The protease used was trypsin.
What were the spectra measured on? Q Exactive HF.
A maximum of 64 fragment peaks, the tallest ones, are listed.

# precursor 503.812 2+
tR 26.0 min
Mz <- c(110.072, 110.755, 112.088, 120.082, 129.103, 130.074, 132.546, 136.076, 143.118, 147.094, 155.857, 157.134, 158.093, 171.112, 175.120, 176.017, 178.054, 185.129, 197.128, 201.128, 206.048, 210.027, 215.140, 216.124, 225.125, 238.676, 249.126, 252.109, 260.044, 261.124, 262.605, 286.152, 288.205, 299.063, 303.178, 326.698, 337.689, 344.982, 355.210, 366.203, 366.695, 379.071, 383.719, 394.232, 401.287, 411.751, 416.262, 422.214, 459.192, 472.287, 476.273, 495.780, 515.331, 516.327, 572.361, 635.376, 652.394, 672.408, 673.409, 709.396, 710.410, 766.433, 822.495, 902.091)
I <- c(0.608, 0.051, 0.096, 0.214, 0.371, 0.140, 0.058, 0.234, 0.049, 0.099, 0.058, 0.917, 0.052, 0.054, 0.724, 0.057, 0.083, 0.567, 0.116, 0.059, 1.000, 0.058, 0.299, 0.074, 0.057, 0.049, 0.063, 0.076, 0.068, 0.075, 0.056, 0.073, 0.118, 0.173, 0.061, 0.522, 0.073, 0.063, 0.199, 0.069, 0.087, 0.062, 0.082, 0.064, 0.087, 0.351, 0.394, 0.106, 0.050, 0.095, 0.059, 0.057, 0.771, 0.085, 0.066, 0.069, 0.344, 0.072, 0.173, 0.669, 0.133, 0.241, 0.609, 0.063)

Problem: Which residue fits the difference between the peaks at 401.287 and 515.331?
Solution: It works out to 114.044, which fits asparagine (N) (residue mass 114.043).

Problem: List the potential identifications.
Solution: AILGHNIIR
Assignment confidence: very high

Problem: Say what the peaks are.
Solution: 175.120 = y1 | 288.205 = y2 | 401.287 = y3 | 515.331 = y4 | 652.394 = y5 | 326.698 = y5++ | 355.210 = y6++ | 822.495 = y7 | 411.751 = y7++ | 185.129 = b2 | 158.093 = y1-NH3 | 157.134 = a2 | 143.118 = internal LG-CO | 171.112 = internal LG | 252.109 = internal HN | 422.214 = internal LGHN | 110.072 = imm(H) | 112.088 = imm(R-NH3)

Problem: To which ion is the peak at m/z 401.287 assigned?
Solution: What appears at m/z 401.287 is y3, namely the last 3 residues (IIR), charge 1+.

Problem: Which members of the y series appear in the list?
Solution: y1, y2, y3, y4, y5, y6 and y7.